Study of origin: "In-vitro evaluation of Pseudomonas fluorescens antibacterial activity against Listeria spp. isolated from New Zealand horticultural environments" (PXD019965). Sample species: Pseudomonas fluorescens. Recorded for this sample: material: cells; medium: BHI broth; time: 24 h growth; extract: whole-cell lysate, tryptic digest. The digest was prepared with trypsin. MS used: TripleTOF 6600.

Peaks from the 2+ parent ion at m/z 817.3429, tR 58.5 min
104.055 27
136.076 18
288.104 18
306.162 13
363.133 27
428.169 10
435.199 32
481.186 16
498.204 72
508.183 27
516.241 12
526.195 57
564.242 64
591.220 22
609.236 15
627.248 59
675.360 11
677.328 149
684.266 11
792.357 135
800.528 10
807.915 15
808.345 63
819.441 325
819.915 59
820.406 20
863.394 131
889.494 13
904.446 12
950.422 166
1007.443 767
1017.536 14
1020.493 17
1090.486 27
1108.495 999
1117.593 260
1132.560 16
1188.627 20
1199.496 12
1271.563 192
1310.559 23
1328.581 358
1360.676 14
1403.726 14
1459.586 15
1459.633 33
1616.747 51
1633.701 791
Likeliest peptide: SSMGYTGSADIEEMR [99%]
Modified residues: none; Precursor mass error: -2.9 ppm; Share of listed intensity explained: 67%; Bond coverage: 13 of 14; Observed mass: 1632.671 Da
Peak identities: y2 306.162; y3 435.199; y4 564.242; y5 677.328; y6 792.357; y7 863.394; y8 950.422; y9 1007.443; y10 1108.495; y11 1271.563; y12 1328.581; y13 1459.633; b4 363.133; b5 526.195; b6 627.248; b7 684.266; b12 1199.496; b14 1459.586; y10-H2O 1090.486; y12-H2O 1310.559; b3-H2O 288.104; b5-H2O 508.183; b6-H2O 609.236; a5 498.204; p-H2O 2+ 808.345; imm M 104.055; imm Y 136.076